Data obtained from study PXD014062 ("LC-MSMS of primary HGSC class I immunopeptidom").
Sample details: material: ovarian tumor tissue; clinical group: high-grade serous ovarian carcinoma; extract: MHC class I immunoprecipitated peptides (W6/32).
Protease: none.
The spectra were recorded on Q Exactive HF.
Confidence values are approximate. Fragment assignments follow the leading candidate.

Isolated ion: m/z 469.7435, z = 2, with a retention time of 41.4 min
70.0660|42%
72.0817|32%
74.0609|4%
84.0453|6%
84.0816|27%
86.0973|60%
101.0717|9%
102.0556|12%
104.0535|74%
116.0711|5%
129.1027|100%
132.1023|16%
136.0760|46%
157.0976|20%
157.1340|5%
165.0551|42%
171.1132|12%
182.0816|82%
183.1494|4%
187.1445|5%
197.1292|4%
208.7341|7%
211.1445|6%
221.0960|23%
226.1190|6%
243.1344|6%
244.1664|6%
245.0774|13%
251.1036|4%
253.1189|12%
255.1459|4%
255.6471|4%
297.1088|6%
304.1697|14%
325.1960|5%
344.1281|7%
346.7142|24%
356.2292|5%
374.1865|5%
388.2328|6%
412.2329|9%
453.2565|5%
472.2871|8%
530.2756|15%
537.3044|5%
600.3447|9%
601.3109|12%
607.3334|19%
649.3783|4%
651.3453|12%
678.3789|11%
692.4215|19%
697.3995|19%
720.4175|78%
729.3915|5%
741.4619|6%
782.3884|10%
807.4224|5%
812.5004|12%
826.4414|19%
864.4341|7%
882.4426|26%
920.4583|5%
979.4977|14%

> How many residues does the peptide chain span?
It has 9 residues.

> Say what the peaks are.
- y1, 182.0816
- y2, 253.1189
- y5, 537.3044
- y6, 651.3453
- y7, 782.3884
- b2, 157.0976
- b5, 530.2756
- y8-NH3, 864.4341
- a2, 129.1027
- internal-KGVA, 356.2292
- internal-MNK, 374.1865
- immonium V, 72.0817
- immonium K-NH3, 84.0816
- immonium M, 104.0535
- immonium Y, 136.0760

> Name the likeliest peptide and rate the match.
- GVMNKGVAY (confidence 0.99)

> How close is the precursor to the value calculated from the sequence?
Calculated m/z 469.7418 implies an error of +3.5 ppm.

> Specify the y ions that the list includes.
y1, y2, y5, y6 and y7.